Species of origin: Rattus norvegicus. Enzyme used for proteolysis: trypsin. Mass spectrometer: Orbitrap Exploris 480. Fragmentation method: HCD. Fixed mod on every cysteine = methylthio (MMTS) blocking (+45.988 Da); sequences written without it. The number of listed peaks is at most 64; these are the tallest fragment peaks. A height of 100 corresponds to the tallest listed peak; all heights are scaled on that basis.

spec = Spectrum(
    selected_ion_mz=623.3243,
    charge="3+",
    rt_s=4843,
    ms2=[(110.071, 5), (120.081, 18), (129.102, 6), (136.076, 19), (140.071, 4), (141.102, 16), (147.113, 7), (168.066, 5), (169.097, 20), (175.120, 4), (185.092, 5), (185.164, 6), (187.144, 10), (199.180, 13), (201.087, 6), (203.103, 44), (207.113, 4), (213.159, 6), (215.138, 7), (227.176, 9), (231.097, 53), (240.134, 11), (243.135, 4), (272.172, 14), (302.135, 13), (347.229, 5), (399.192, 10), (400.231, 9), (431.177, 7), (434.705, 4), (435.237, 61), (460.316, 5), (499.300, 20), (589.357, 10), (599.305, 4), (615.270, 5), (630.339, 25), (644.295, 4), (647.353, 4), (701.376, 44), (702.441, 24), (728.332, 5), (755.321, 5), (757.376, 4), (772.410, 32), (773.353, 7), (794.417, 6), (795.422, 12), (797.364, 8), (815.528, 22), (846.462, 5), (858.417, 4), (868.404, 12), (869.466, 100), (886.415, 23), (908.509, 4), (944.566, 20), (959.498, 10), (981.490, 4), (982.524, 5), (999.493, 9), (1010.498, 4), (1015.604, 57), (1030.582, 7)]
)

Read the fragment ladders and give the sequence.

With a charge of 3+, the precursor at m/z 623.3243 amounts to 1866.951 Da as a neutral molecule.

The y series goes from the C-terminus, and its starting value is water plus a proton (19.018):
y1 175.120: +156.102 = R
y2 272.172: +97.052 = P
y3 400.231: +128.059 = Q
y4 499.300: +99.069 = V
y5 630.339: +131.039 = M
y6 701.376: +71.037 = A
y7 772.410: +71.034 = A
y8 869.466: +97.056 = P
From the last y ion to the intact peptide (MH+): 998.49 = an unassigned stretch

With a proton (1.007) as the starting point, the b ladder from the N-terminus reads:
b2 227.176: +226.169 = a mass that would fit L/I + L/I
b? 599.305: +372.129 = an unassigned stretch
b? 886.415: +287.110 = a mass that would fit T + W
b? 999.493: +113.078 = L/I

Putting the steps together: <226.169><372.129><287.110>LPAAMVQPR. This is not a full sequence. Mass does not tell L from I, so L stands for either.

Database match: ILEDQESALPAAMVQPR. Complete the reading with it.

Gap 226.169 -> IL (226.168)
Gap 372.129 -> EDQ (372.128)
Gap 287.110 -> ESA (287.112)
Peptide mass: 1866.951 Da (calculated).

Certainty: 99%
Matched peaks: PA-CO internal at 141.102, PA internal at 169.097, y1 at 175.120, a2 at 199.180, LE-CO internal at 215.138, b2 at 227.176, PAA internal at 240.134, LE internal at 243.135, y2 at 272.172, y3 at 400.231, y8 2+ at 435.237, y4 at 499.300, b5 at 599.305, y5 at 630.339, y6 at 701.376, y7 at 772.410, b7-H2O at 797.364, a8 at 858.417, b8-H2O at 868.404, y8 at 869.466, b8 at 886.415, b9-H2O at 981.490, b9 at 999.493
Another precursor seems to contribute: TEAELLELTVK (2+), giving y1 at 147.113, b2 at 231.097, b3 at 302.135, y3 at 347.229, b4 at 431.177, y4 at 460.316, y5 at 589.357, y6 at 702.441, y7 at 815.528, y8 at 944.566, y9 at 1015.604